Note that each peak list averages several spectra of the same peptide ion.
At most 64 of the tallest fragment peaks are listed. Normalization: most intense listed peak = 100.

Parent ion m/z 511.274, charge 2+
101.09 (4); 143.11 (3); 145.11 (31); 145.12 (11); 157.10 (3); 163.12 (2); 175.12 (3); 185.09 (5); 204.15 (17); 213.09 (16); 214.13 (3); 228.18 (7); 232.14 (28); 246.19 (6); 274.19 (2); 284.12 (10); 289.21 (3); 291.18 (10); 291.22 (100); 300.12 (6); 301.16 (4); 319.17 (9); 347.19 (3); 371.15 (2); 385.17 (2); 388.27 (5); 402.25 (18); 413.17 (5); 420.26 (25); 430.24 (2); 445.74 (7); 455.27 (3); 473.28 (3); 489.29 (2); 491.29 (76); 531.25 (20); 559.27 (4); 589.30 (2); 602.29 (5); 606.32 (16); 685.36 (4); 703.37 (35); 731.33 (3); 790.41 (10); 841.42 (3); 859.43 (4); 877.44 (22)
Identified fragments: y1 291.22, y2 420.26, y3 491.29, y4 606.32, y5 703.37, y6 790.41, b1 232.14, b2 319.17, b4 531.25, b5 602.29, b6 731.33, y1-NH3 274.19, y2-H2O 402.25, y3-H2O 473.28, y4-NH3 589.30, y5-H2O 685.36, b2-H2O 301.16, a1 204.15, a2 291.18, SP-CO internal 157.10, SP internal 185.09, PD internal 213.09, PDA internal 284.12, SPD internal 300.12, SPDA internal 371.15, PDAE internal 413.17, cleaved tag 145.11
Assignment: [iTRAQ4plex]-SSPDAEK[iTRAQ4plex] - 0.99
Molecular formula: C37[13C]6H72N10[15N]2O16
Share of listed intensity explained: 82%
Source protein: Oxygen-evolving enhancer protein 3-2, chloroplastic (PSBQ2, Q41932)
Location: 207-213
Order taken from the database: none

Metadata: Derived from Arabidopsis thaliana. Ion dissociation was performed by HCD.